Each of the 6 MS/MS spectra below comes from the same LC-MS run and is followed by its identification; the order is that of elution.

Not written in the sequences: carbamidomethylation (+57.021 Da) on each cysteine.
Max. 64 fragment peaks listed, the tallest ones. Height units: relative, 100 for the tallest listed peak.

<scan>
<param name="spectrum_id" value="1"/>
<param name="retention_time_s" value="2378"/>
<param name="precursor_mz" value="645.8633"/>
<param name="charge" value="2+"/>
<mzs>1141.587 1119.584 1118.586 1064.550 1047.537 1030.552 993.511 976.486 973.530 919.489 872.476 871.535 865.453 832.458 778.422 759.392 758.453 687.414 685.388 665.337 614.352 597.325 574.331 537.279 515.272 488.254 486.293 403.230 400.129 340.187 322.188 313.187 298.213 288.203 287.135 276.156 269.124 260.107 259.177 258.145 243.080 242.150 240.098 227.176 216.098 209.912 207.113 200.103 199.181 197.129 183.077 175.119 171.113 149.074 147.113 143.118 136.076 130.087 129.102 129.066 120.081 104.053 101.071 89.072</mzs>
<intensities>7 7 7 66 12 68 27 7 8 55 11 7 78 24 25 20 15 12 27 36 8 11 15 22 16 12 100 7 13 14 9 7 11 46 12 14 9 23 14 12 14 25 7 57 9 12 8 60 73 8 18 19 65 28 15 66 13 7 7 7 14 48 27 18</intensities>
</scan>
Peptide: LLAQSIQSQFR
Reliability: 99%
PTMs: none
Share of listed intensity explained: 34%
From protein: MorR protein (morR, P72730)
Protein positions: 53-63
What each peak is: 101.071: Imm-Q, 120.081: Imm-F, 175.119: y1, 199.181: a2, 227.176: b2, 269.124: AQS-H2O internal, 287.135: AQS internal, 298.213: b3, 313.187: LAQ internal, 322.188: y2, 488.254: y8-H2O(2+), 537.279: y4, 665.337: y5, 778.422: y6, 865.453: y7, 976.486: y8-NH3, 993.511: y8, 1064.550: y9

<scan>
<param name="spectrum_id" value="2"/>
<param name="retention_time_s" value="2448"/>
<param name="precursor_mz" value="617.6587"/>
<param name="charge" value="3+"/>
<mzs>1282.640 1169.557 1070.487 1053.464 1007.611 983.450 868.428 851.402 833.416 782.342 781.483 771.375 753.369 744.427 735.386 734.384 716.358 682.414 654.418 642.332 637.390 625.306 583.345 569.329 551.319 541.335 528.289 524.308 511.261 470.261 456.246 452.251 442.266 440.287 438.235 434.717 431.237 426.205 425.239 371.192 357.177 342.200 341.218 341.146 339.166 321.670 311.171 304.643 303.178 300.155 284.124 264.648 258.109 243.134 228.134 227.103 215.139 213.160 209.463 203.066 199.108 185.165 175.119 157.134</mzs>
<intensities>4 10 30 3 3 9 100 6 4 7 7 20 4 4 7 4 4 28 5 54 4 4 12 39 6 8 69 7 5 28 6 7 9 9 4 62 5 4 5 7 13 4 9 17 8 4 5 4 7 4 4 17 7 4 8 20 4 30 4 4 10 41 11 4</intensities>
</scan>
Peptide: VLEGAVLVSDPENPQQR
Reliability: 99%
PTMs: none
Share of listed intensity explained: 87%
From protein: Sll1892 protein (sll1892, P74107)
Protein positions: 145-161
What each peak is: 175.119: y1, 185.165: a2, 199.108: PE-CO internal, 203.066: SD internal, 213.160: b2, 215.139: LE-CO internal, 227.103: PE internal, 228.134: GAV internal, 243.134: LE internal, 258.109: EGA internal, 264.648: y4(2+), 300.155: LEG internal, 303.178: y2, 321.670: y5(2+), 341.146: PEN internal, 341.218: GAVL internal, 342.200: b3, 357.177: EGAV internal, 371.192: LEGA internal, 426.205: y7-NH3(2+), 431.237: y3, 434.717: y7(2+), 442.266: a5, 452.251: b5-H2O, 470.261: b5, 511.261: y4-NH3, 528.289: y4, 541.335: a6, 551.319: b6-H2O, 569.329: b6, 625.306: y5-NH3, 642.332: y5, 654.418: a7, 682.414: b7, 753.369: y6-H2O, 771.375: y6, 781.483: b8, 851.402: y7-NH3, 868.428: y7, 983.450: y8, 1053.464: y9-NH3, 1070.487: y9, 1169.557: y10, 1282.640: y11

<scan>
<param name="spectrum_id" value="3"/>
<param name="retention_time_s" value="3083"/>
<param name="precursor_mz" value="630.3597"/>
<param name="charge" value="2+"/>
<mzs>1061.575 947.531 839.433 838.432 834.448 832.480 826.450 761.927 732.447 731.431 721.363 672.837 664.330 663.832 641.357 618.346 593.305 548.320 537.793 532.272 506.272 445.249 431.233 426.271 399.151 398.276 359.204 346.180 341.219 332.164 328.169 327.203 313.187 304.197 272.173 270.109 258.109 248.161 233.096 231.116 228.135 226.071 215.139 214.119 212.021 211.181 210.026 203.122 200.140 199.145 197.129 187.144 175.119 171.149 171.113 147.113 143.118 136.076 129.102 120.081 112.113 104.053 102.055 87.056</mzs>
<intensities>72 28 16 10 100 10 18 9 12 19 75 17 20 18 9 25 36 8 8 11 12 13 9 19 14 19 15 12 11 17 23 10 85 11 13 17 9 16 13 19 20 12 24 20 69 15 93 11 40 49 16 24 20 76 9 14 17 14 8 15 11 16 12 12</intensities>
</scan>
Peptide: VVNILQSFSPR
Reliability: 99%
PTMs: none
Share of listed intensity explained: 50%
From protein: histidine kinase (slr1414, P72728)
Protein positions: 129-139
What each peak is: 87.056: Imm-N, 120.081: Imm-F, 171.149: a2, 175.119: y1, 199.145: b2, 200.140: NI-CO internal, 214.119: VN internal, 228.135: NI internal, 272.173: y2, 313.187: b3, 327.203: VNI internal, 341.219: NIL internal, 359.204: y3, 398.276: a4, 426.271: b4, 506.272: y4, 593.305: y5, 721.363: y6, 834.448: y7, 947.531: y8, 1061.575: y9
Another precursor seems to contribute: ITMVVPGDENTIEQLTK [z=3] - 147.113: y1, 215.139: b2, 248.161: y2, 346.180: b3, 445.249: b4, 618.346: y5, 731.431: y6, 832.480: y7

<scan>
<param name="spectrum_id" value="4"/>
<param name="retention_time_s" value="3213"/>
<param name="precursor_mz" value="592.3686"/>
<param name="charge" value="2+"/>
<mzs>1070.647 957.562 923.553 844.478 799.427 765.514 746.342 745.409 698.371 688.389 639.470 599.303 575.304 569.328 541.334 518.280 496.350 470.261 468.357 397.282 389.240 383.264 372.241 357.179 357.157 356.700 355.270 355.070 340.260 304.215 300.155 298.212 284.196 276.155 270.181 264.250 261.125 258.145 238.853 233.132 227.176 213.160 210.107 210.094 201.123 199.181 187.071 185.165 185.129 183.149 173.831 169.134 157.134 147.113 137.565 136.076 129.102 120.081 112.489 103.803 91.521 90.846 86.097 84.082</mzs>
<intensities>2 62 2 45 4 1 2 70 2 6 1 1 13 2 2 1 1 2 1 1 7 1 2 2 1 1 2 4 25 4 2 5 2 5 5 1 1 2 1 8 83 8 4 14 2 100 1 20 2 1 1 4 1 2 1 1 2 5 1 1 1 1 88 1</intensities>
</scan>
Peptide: LILVGLGEIEK
Reliability: 99%
PTMs: none
Share of listed intensity explained: 86%
From protein: Probable cytosol aminopeptidase (pepA, P73971)
Protein positions: 74-84
What each peak is: 84.082: Imm-K-NH3, 86.097: Imm-L/I, 129.102: y1-H2O, 147.113: y1, 185.165: LV-CO internal, 187.071: GE internal, 199.181: a2, 213.160: LV internal, 227.176: b2, 258.145: y2-H2O, 270.181: LVG internal, 276.155: y2, 300.155: LGE internal, 340.260: b3, 357.179: GLGE internal, 383.264: ILVG internal, 389.240: y3, 468.357: a5, 496.350: b5, 518.280: y4, 575.304: y5, 688.389: y6, 745.409: y7, 844.478: y8, 957.562: y9, 1070.647: y10

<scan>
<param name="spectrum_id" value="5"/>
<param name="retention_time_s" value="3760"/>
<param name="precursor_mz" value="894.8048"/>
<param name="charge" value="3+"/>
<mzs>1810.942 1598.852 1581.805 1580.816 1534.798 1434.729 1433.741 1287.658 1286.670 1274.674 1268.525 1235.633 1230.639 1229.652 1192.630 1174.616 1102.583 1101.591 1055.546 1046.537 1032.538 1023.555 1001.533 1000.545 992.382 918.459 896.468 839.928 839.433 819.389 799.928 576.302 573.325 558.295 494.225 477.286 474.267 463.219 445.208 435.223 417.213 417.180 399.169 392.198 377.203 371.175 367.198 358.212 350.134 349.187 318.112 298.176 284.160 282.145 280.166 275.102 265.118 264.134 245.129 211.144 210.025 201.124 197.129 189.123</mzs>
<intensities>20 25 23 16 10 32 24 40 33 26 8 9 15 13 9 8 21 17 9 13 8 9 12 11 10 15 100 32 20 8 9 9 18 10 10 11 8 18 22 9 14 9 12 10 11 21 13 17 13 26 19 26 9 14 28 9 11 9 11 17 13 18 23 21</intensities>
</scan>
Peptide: EYGLIDQVISRPNLPDPTTPVTSLG
Reliability: 90%
PTMs: none
Share of listed intensity explained: 32%
From protein: ATP-dependent Clp protease proteolytic subunit 2 (clpP2, Q59993)
Protein positions: 202-226
What each peak is: 189.123: y2, 265.118: a2, 275.102: b2-H2O, 280.166: TPV-H2O internal, 298.176: TPV internal, 350.134: b3, 377.203: y4, 435.223: a4, 445.208: b4-H2O, 463.219: b4, 558.295: b5-H2O, 573.325: y6, 576.302: b5, 799.928: b14(2+), 819.389: b7, 918.459: b8, 1046.537: b19-H2O(2+), 1055.546: b19(2+), 1101.591: y21-H2O(2+), 1274.674: b11, 1598.852: b14, 1810.942: b16

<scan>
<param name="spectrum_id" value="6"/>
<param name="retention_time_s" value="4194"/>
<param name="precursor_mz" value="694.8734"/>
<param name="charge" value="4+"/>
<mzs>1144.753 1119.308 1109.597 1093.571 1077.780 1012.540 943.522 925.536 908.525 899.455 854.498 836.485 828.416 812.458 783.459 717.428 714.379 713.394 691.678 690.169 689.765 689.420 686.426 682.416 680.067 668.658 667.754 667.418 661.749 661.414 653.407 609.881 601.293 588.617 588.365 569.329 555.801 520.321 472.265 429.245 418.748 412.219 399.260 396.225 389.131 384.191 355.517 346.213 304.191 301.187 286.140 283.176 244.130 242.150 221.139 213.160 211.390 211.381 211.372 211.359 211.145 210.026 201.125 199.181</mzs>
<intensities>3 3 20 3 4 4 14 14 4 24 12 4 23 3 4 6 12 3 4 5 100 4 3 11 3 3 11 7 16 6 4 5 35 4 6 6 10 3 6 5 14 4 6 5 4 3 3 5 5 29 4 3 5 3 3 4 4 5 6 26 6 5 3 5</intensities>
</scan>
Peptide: LVDQILTAALQSEGDLPIANLGDQPGK
Reliability: 99%
PTMs: none
Share of listed intensity explained: 41%
From protein: beta-N-acetylhexosaminidase (bgl, P74340)
Protein positions: 365-391
What each peak is: 213.160: b2, 244.130: TAA internal, 283.176: y3-H2O, 286.140: GDL internal, 301.187: y3, 389.131: SEGD internal, 396.225: PIAN internal, 399.260: ILTA internal, 412.219: y4-NH3, 429.245: y4, 569.329: b5, 601.293: y6, 682.416: b6, 714.379: y7, 783.459: b7, 828.416: y8, 836.485: b8-H2O, 854.498: b8, 899.455: y9, 925.536: b9, 1012.540: y10, 1109.597: y11

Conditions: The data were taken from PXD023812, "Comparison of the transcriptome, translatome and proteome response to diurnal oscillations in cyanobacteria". The sample under study is from Synechocystis sp. PCC 6803 substr. GT-I. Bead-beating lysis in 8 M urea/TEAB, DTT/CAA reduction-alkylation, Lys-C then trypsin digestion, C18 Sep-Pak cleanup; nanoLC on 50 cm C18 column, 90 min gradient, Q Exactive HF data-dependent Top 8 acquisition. Sample details: strain: PCC 6803 substrain GT-I; material: cells; medium: BG-11; setting: turbidostat photobioreactor, artificial day-night light regime, 7% CO2. Enzymatic digestion was performed using trypsin. Fragmentation by HCD; spectra measured on Q Exactive HF.